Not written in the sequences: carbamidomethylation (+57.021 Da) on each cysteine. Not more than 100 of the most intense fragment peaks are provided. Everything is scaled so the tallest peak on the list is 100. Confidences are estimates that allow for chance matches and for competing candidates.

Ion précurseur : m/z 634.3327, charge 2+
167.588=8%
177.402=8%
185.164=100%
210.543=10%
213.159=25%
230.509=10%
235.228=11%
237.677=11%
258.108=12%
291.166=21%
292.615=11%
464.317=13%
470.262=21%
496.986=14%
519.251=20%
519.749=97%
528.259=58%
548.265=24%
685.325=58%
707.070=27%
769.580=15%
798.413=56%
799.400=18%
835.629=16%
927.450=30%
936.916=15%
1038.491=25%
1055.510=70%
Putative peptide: VIQEIHQESGK, very high
PTMs: none; Mass error: -4.7 ppm; Explained intensity: 77%; Cleavages seen: 6 of 10; Protein: Uncharacterized protein C10orf62 (C10orf62, Q5T681); Residues: 105-115; Organism: Homo sapiens; Stretches of unproven order: V1-I2, Q7-E8, S9-K11
Fragment matches:
m/z 185.164: a_2
m/z 519.749: y_9-NH3 2+
m/z 1055.510: y_9
m/z 685.325: y_6
m/z 528.259: y_9 2+
m/z 798.413: y_7
m/z 927.450: y_8
m/z 213.159: b_2
m/z 1038.491: y_9-NH3
m/z 548.265: y_5
m/z 291.166: y_3
m/z 470.262: b_4
m/z 519.251: y_9-H2O 2+
m/z 258.108: int. QE

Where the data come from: The sample derives from Homo sapiens. Dissociation method: HCD.